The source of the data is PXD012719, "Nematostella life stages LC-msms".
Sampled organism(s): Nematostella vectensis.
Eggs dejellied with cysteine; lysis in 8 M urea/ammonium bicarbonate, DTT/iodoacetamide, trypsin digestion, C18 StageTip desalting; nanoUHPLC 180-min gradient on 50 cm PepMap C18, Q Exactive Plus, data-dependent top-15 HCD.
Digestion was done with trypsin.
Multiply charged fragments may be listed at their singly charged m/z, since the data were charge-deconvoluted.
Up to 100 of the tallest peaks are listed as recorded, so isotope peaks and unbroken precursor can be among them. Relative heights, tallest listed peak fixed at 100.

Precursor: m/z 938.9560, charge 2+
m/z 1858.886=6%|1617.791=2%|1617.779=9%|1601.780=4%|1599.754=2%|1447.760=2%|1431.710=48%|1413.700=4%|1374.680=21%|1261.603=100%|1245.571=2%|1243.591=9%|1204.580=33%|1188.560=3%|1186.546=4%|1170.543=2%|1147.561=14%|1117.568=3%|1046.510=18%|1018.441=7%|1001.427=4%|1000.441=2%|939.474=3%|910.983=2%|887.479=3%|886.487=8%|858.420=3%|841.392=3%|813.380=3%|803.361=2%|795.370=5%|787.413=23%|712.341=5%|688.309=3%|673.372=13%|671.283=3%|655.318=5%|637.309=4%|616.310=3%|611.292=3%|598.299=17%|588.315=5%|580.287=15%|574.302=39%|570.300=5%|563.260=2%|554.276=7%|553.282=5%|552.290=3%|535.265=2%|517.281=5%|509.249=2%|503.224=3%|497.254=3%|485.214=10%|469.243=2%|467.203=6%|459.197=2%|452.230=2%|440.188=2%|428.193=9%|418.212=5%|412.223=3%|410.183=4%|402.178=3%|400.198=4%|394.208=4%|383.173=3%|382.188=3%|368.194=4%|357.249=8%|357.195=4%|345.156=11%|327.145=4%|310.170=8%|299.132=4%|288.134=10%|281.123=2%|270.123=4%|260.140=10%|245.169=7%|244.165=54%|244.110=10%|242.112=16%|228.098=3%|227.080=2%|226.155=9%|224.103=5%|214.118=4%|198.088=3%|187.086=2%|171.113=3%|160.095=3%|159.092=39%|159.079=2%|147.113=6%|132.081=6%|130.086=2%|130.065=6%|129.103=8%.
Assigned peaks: 1261.60 y(12), 244.17 y(2), 1431.71 y(14), 159.09 immonium W, 574.30 y(5), 1204.58 y(11), 787.41 y(7), 1374.68 y(13), 1046.51 y(9), 598.30 b(6)-H2O, 242.11 b(3)-H2O, 1147.56 y(10), 673.37 y(6), 345.16 int. TWG, 485.21 b(5)-H2O, 288.13 int. TW, 244.11 int. WG, 260.14 int. TW-CO, 428.19 b(4)-H2O, 226.16 y(2)-H2O, 1243.59 y(12)-H2O, 129.10 y(1)-H2O, 357.25 y(3), 886.49 y(8), 245.17 y(2) 13C, 147.11 y(1), 655.32 b(7)-H2O, 517.28 y(4), 588.32 a(6), 712.34 b(8)-H2O, 1413.70 y(14)-H2O, 270.12 int. TW-H2O, 327.15 int. TWG-H2O, 214.12 int. VN, 357.20 int. WGL, 160.10 immonium W 13C, 503.22 b(5), 616.31 b(6), 171.11 int. GL, 1617.79 y(15), 130.09 y(1)-NH3
Candidate sequences:
1) GTTWGLGGTC(+57.02)VNVGC(+57.02)IPK	very strong
Modified residues: carbamidomethylation on C10 and carbamidomethylation on C15
Elemental formula: C80H129N23O25S2
Calculated monoisotopic mass: 1875.8971 Da
Precursor error: +0.2 ppm
Explained intensity: 74%
Protein: thioredoxin-disulfide reductase (NADPH) (NEMVEDRAFT_v1g188544, A7SDH7)
Protein positions: 147-164
Measured neutral mass: 1875.897 Da